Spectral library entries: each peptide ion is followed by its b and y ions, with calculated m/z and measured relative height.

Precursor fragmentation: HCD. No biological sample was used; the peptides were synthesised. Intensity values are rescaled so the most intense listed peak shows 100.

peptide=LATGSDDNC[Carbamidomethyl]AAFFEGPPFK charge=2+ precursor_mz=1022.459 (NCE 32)
(147.113,7) y1
(185.128,24) b2
(286.176,8) b3
(294.181,4) y2
(391.234,19) y3
(488.287,97) y4
(545.308,100) y5
(660.284,6) b7
(674.351,38) y6
(821.419,57) y7
(851.364,4) y15²⁺
(968.488,64) y8
(1039.525,55) y9
(1110.562,47) y10
(1270.593,25) y11
(1384.635,16) y12
(1499.662,15) y13
(1614.689,9) y14
(1701.721,5) y15
(1758.743,4) y16

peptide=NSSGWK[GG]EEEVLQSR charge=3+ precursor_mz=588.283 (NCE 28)
(175.119,7) y1
(202.082,30) b2
(252.150,7) y4²⁺
(262.151,21) y2
(289.114,2) b3
(301.685,4) y5²⁺
(346.136,2) b4
(390.210,52) y3
(452.201,1) b7²⁺
(503.294,100) y4
(516.723,1) b8²⁺
(532.215,5) b5
(581.244,3) b9²⁺
(602.362,55) y5
(616.318,26) y9²⁺
(687.320,2) b11²⁺
(709.357,16) y10²⁺
(731.405,43) y6
(737.868,14) y11²⁺
(774.353,4) b6
(781.384,31) y12²⁺
(824.900,12) y13²⁺
(860.447,32) y7
(903.396,5) b7
(989.490,33) y8
(1032.438,3) b8
(1161.481,7) b9
(1231.628,6) y9
(1260.549,2) b10

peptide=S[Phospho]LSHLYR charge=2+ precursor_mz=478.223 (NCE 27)
(175.119,23) y1
(253.094,11) b4²⁺
(281.090,6) b2
(294.666,56) y4²⁺
(338.182,100) y2
(368.122,3) b3
(394.724,15) y6²⁺
(451.266,56) y3
(505.181,3) b4
(588.325,62) y4
(618.265,2) b5
(675.357,43) y5
(781.328,1) b6
(788.441,1) y6

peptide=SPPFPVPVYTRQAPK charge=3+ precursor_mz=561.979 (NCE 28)
(147.113,2) y1
(185.092,36) b2
(244.166,6) y2
(282.145,7) b3
(429.213,6) b4
(530.301,41) y9²⁺
(579.835,3) y10²⁺
(625.334,1) b6
(628.362,81) y11²⁺
(700.410,1) y6
(701.896,19) y12²⁺
(750.422,100) y13²⁺
(863.473,2) y7
(1059.595,22) y9
(1255.716,6) y11

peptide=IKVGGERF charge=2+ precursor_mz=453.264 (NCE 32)
(242.186,9) b2
(322.187,3) y2
(341.255,6) b3
(370.724,1) b7²⁺
(396.722,17) y7²⁺
(508.251,3) y4
(565.273,46) y5
(664.341,100) y6
(792.436,7) y7

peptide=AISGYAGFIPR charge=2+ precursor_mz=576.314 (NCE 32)
(175.119,2) y1
(185.128,26) b2
(272.172,17) y2
(329.182,2) b4
(385.256,6) y3
(412.227,1) y7²⁺
(492.245,1) b5
(532.324,6) y4
(589.346,42) y5
(660.383,47) y6
(823.446,11) y7
(880.456,22) b9
(967.500,100) y9

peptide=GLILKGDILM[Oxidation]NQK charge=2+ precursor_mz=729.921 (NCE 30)
(147.113,7) y1
(171.113,17) b2
(284.197,90) b3
(397.281,10) b4
(531.784,19) y9²⁺
(588.326,57) y10²⁺
(644.868,35) y11²⁺
(701.410,5) y12²⁺
(1062.561,100) y9
(1175.645,50) y10
(1288.729,5) y11

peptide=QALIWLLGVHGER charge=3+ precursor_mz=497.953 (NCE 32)
(175.119,20) y1
(200.103,15) b2
(249.625,36) y4²⁺
(299.159,6) y5²⁺
(304.162,2) y2
(313.187,13) b3
(327.670,24) y6²⁺
(361.183,29) y3
(384.212,42) y7²⁺
(426.271,2) b4
(440.754,30) y8²⁺
(498.242,63) y4
(533.793,36) y9²⁺
(590.335,8) y10²⁺
(597.310,13) y5
(612.350,2) b5
(646.877,4) y11²⁺
(654.332,100) y6
(725.434,2) b6
(767.416,76) y7
(880.500,27) y8
(1066.579,10) y9